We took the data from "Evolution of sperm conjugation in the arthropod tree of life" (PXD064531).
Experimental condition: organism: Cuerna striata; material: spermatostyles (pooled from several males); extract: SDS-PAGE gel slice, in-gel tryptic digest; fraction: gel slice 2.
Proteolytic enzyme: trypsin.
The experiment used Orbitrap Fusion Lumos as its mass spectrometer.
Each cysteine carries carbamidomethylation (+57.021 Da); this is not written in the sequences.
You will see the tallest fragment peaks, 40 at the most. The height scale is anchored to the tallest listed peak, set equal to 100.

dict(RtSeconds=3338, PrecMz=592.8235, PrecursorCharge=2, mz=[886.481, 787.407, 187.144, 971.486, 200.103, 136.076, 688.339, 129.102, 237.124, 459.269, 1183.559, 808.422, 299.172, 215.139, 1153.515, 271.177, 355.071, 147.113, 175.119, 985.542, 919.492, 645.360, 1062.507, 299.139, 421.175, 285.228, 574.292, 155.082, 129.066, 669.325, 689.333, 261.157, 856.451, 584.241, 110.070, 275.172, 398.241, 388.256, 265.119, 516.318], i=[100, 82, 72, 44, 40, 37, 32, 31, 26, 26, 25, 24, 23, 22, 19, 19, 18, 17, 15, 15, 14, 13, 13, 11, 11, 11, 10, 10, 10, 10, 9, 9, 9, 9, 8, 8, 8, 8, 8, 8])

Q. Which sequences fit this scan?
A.
* GAAVVVNDLGGGR	high, 99%

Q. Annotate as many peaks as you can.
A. b(2) = 129.066; y(1) = 175.119; b(3) = 200.103; a(4) = 271.177; b(4) = 299.172; b(5) = 398.241; y(5) = 459.269; y(6) = 574.292; y(7) = 688.339; y(8) = 787.407; y(9) = 886.481; y(10) = 985.542

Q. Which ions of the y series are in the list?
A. y1, y5, y6, y7, y8, y9 and y10.

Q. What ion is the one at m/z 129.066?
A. The identity of the m/z 129.066 peak is b(2): the first 2 residues (GA), charge 1+.

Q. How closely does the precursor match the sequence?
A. The deviation from the calculated m/z of 592.8227 is +1.3 ppm.

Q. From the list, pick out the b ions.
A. b2, b3, b4 and b5.